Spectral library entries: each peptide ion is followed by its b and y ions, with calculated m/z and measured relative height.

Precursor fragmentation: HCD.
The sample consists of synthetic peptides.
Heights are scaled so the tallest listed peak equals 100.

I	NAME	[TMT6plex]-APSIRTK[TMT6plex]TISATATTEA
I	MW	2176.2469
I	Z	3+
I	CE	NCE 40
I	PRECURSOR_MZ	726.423
#Product m/z | relative abundance | Ion
219.098 | 16.9 | y(2)+
301.207 | 90.2 | b(1)+
320.145 | 12.7 | y(3)+
377.742 | 4.2 | b(5)++
485.292 | 15.5 | b(3)+
598.376 | 25.4 | b(4)+
606.895 | 2.8 | b(7)++
657.419 | 14.1 | b(8)++
713.961 | 18.3 | b(9)++
757.477 | 57.7 | b(10)++
792.995 | 67.6 | b(11)++
843.519 | 100.0 | b(12)++
879.038 | 40.9 | b(13)++
929.562 | 14.1 | b(14)++
//

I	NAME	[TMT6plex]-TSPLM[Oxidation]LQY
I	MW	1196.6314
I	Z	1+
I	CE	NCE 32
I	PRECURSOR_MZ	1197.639
#Product m/z | relative abundance | Ion
310.140 | 6.2 | y(2)+
331.218 | 35.1 | b(1)+
418.250 | 85.5 | b(2)+
423.224 | 3.1 | y(3)+
515.303 | 5.2 | b(3)+
628.387 | 100.0 | b(4)+
775.422 | 56.7 | b(5)+
780.396 | 11.3 | y(6)+
867.428 | 3.1 | y(7)+
888.506 | 32.0 | b(6)+
1016.565 | 32.0 | b(7)+
//

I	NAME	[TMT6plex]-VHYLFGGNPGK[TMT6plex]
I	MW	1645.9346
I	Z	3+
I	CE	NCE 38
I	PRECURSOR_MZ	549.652
#Product m/z | relative abundance | Ion
233.652 | 10.0 | b(2)++
265.679 | 49.0 | y(3)++
315.184 | 49.0 | b(3)++
329.239 | 17.0 | b(1)+
371.726 | 22.0 | b(4)++
376.276 | 21.0 | y(1)+
433.297 | 53.0 | y(2)+
445.260 | 4.0 | b(5)++
466.298 | 100.0 | b(2)+
473.771 | 7.0 | b(6)++
502.282 | 4.0 | b(7)++
530.350 | 86.0 | y(3)+
629.361 | 56.0 | b(3)+
644.393 | 5.0 | y(4)+
701.414 | 7.0 | y(5)+
742.445 | 26.0 | b(4)+
758.436 | 14.0 | y(6)+
889.513 | 4.0 | b(5)+
905.504 | 7.0 | y(7)+
946.535 | 2.0 | b(6)+
1003.556 | 4.0 | b(7)+
1117.599 | 4.0 | b(8)+
//

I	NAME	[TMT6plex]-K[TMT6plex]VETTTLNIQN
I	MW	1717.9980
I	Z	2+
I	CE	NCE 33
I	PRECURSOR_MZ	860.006
#Product m/z | relative abundance | Ion
261.119 | 9.0 | y(2)+
374.203 | 2.0 | y(3)+
509.321 | 6.0 | b(5)++
559.845 | 28.0 | b(6)++
587.428 | 4.0 | b(1)+
616.387 | 32.0 | b(7)++
673.408 | 100.0 | b(8)++
686.497 | 3.0 | b(2)+
729.950 | 22.0 | b(9)++
793.980 | 8.0 | b(10)++
815.539 | 3.0 | b(3)+
916.587 | 2.0 | b(4)+
1017.634 | 3.0 | b(5)+
1118.682 | 5.0 | b(6)+
1231.766 | 4.0 | b(7)+
1345.809 | 10.0 | b(8)+
1458.893 | 3.0 | b(9)+
//

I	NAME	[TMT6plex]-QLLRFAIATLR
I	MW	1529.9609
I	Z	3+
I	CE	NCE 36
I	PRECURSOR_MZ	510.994
#Product m/z | relative abundance | Ion
120.081 | 31.0 | imm. F
175.119 | 100.0 | y(1)+
287.190 | 2.0 | y(5)++
288.203 | 6.0 | y(2)+
358.229 | 30.0 | b(1)+
370.753 | 51.0 | b(4)++
389.251 | 15.0 | y(3)+
444.287 | 6.0 | b(5)++
460.288 | 57.0 | y(4)+
471.313 | 51.0 | b(2)+
474.293 | 4.0 | y(8)++
479.805 | 16.0 | b(6)++
530.835 | 7.0 | y(9)++
536.347 | 31.0 | b(7)++
571.866 | 55.0 | b(8)++
573.372 | 45.0 | y(5)+
584.397 | 23.0 | b(3)+
587.377 | 15.0 | y(10)++
622.390 | 93.0 | b(9)++
644.409 | 54.0 | y(6)+
678.932 | 33.0 | b(10)++
791.477 | 59.0 | y(7)+
958.604 | 2.0 | b(6)+
1173.747 | 2.0 | y(10)+
1243.772 | 6.0 | b(9)+
//

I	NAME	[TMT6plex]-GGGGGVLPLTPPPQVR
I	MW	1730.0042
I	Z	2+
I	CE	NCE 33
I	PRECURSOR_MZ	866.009
#Product m/z | relative abundance | Ion
175.119 | 18.0 | y(1)+
274.187 | 3.0 | y(2)+
287.192 | 8.0 | b(1)+
344.213 | 3.0 | b(2)+
401.235 | 5.0 | b(3)+
458.256 | 5.0 | b(4)+
499.299 | 4.0 | y(4)+
515.278 | 15.0 | b(5)+
596.352 | 10.0 | y(5)+
614.346 | 60.0 | b(6)+
693.404 | 89.0 | y(6)+
694.406 | 21.0 | y(14)++
727.430 | 100.0 | b(7)+
794.452 | 12.0 | y(7)+
824.483 | 4.0 | b(8)+
907.536 | 4.0 | y(8)+
937.567 | 19.0 | b(9)+
1004.589 | 67.0 | y(9)+
1038.615 | 46.0 | b(10)+
1117.673 | 15.0 | y(10)+
1216.741 | 2.0 | y(11)+
1273.763 | 3.0 | y(12)+
1330.784 | 2.0 | y(13)+
1387.806 | 2.0 | y(14)+
1444.827 | 2.0 | y(15)+
//

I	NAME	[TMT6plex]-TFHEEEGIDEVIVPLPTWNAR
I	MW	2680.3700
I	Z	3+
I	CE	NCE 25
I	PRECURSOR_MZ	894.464
#Product m/z | relative abundance | Ion
372.693 | 5.0 | y(6)++
437.219 | 1.0 | b(5)++
477.761 | 7.0 | y(8)++
501.740 | 3.0 | b(6)++
527.296 | 4.0 | y(9)++
530.251 | 12.0 | b(7)++
586.793 | 9.0 | b(8)++
615.345 | 2.0 | b(3)+
644.306 | 23.0 | b(9)++
708.828 | 99.0 | b(10)++
744.379 | 29.0 | y(6)+
758.362 | 100.0 | b(11)++
814.904 | 44.0 | b(12)++
857.463 | 2.0 | y(7)+
864.438 | 9.0 | b(13)++
873.430 | 3.0 | b(5)+
954.516 | 95.0 | y(8)+
1002.473 | 2.0 | b(6)+
1053.584 | 21.0 | y(9)+
1059.495 | 1.0 | b(7)+
1166.668 | 16.0 | y(10)+
1172.578 | 3.0 | b(8)+
1265.736 | 2.0 | y(11)+
1287.605 | 1.0 | b(9)+
1394.779 | 1.0 | y(12)+
1416.648 | 2.0 | b(10)+
1509.806 | 2.0 | y(13)+
1515.716 | 2.0 | b(11)+
1628.801 | 2.0 | b(12)+
1727.869 | 2.0 | b(13)+
//

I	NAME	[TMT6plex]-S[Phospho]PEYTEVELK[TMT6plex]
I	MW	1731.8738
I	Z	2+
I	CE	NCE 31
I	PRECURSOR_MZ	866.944
#Product m/z | relative abundance | Ion
376.276 | 96.0 | y(1)+
397.169 | 100.0 | b(1)+
489.360 | 66.0 | y(2)+
618.402 | 42.0 | y(3)+
623.264 | 12.0 | b(3)+
717.471 | 33.0 | y(4)+
786.327 | 6.0 | b(4)+
846.513 | 17.0 | y(5)+
947.561 | 35.0 | y(6)+
1110.624 | 20.0 | y(7)+
1336.720 | 54.0 | y(9)+
//

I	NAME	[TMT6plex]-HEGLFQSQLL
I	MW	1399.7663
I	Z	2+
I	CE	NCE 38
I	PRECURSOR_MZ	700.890
#Product m/z | relative abundance | Ion
132.102 | 7.0 | y(1)+
245.186 | 14.0 | y(2)+
367.229 | 20.0 | b(1)+
407.226 | 29.0 | b(5)++
471.256 | 47.0 | b(6)++
496.272 | 19.0 | b(2)+
514.772 | 25.0 | b(7)++
553.293 | 35.0 | b(3)+
578.801 | 6.0 | b(8)++
666.377 | 100.0 | b(4)+
813.446 | 66.0 | b(5)+
941.504 | 23.0 | b(6)+
1028.536 | 10.0 | b(7)+
1156.595 | 6.0 | b(8)+
//

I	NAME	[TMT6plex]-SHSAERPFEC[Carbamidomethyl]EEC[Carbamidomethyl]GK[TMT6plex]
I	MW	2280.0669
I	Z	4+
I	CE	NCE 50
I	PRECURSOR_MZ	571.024
#Product m/z | relative abundance | Ion
188.642 | 1.0 | y(1)++
217.152 | 1.0 | y(2)++
227.634 | 17.0 | b(2)++
271.150 | 14.0 | b(3)++
297.168 | 2.0 | y(3)++
299.830 | 1.0 | b(6)+++
306.669 | 6.0 | b(4)++
317.202 | 33.0 | b(1)+
332.180 | 1.0 | b(7)+++
371.190 | 5.0 | b(5)++
376.276 | 39.0 | y(1)+
381.203 | 1.0 | b(8)+++
433.297 | 100.0 | y(2)+
449.241 | 12.0 | b(6)++
454.261 | 24.0 | b(2)+
497.767 | 2.0 | b(7)++
541.293 | 11.0 | b(3)+
571.301 | 8.0 | b(8)++
593.328 | 36.0 | y(3)+
612.330 | 8.0 | b(4)+
635.823 | 16.0 | b(9)++
715.838 | 2.0 | b(10)++
722.370 | 7.0 | y(4)+
741.373 | 12.0 | b(5)+
851.413 | 1.0 | y(5)+
897.474 | 1.0 | b(6)+
//

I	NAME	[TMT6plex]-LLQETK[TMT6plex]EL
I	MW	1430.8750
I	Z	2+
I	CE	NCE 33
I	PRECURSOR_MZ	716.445
#Product m/z | relative abundance | Ion
132.102 | 1.0 | y(1)+
343.254 | 100.0 | b(1)+
456.338 | 54.0 | b(2)+
545.321 | 2.0 | y(7)++
584.397 | 30.0 | b(3)+
586.376 | 42.0 | b(6)++
618.402 | 19.0 | y(3)+
650.897 | 91.0 | b(7)++
713.440 | 29.0 | b(4)+
719.450 | 34.0 | y(4)+
814.487 | 9.0 | b(5)+
848.493 | 21.0 | y(5)+
976.551 | 29.0 | y(6)+
1089.635 | 39.0 | y(7)+
//